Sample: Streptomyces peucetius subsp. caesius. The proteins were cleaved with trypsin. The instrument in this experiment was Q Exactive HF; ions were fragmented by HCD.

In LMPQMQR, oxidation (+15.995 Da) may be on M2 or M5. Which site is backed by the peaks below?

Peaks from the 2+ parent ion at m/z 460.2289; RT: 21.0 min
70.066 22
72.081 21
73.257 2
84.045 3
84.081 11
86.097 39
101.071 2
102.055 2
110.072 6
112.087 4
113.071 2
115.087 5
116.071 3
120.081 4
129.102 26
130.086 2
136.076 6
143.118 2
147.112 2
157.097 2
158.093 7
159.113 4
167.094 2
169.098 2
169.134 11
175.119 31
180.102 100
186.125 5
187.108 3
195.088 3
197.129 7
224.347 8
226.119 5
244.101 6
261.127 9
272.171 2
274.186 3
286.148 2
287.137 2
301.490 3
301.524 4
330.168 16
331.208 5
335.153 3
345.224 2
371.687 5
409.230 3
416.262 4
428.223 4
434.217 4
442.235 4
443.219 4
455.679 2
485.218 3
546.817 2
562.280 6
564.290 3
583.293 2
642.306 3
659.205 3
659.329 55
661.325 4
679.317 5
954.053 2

b2 at 261.127, y5^2 at 330.168 and y5 at 659.329 can be matched with the modification on M2, but not with it on M5. The residue carrying it is M2: LM[+15.9949]PQMQR.

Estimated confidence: 95%
Interpreted peaks:
70.066 immonium P
84.045 immonium Q-NH3
86.097 immonium L/I
101.071 immonium Q
112.087 immonium R-NH3
158.093 y1-NH3
175.119 y1
197.129 b2-CH4SO
261.127 b2
286.148 y2-NH3
330.168 y5^2
434.217 y3
485.218 int(PQMQ)
562.280 y4
642.306 y5-NH3
659.329 y5